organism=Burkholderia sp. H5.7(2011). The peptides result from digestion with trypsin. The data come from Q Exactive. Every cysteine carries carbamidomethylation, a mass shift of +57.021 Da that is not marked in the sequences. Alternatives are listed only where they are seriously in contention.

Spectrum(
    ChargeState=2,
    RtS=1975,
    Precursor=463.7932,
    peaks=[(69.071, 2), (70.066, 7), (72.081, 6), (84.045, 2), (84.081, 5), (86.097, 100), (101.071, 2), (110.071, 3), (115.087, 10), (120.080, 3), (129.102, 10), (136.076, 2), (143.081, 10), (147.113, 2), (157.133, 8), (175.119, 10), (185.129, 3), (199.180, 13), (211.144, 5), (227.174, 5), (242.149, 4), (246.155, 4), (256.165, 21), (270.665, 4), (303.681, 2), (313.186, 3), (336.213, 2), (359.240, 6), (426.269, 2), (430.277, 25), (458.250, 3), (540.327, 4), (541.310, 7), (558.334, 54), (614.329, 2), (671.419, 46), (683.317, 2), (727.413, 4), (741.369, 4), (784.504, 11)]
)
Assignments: 84.045 is Imm-Q-17, 86.097 is Imm-L/I, 101.071 is Imm-Q, 115.087 is a2, 143.081 is b2, 157.133 is int(AL-28), 175.119 is y1, 185.129 is int(AL), 199.180 is int(LL-28), 227.174 is int(LL), 242.149 is int(LQ), 246.155 is y2, 256.165 is b3, 313.186 is int(LQA), 336.213 is y6^2+, 359.240 is y3, 426.269 is int(ALLQ), 430.277 is y4, 541.310 is y5-17, 558.334 is y5, 671.419 is y6, 784.504 is y7
Call: AALLQAIAR (confidence 99%)
Mods: none
Chemical formula: C41H75N13O11
Calculated mass: 925.5709 Da
Matched intensity: 83%
Bonds covered: 7 of 8
Neutral mass: 925.572 Da
Order not fixed by the main ion series: none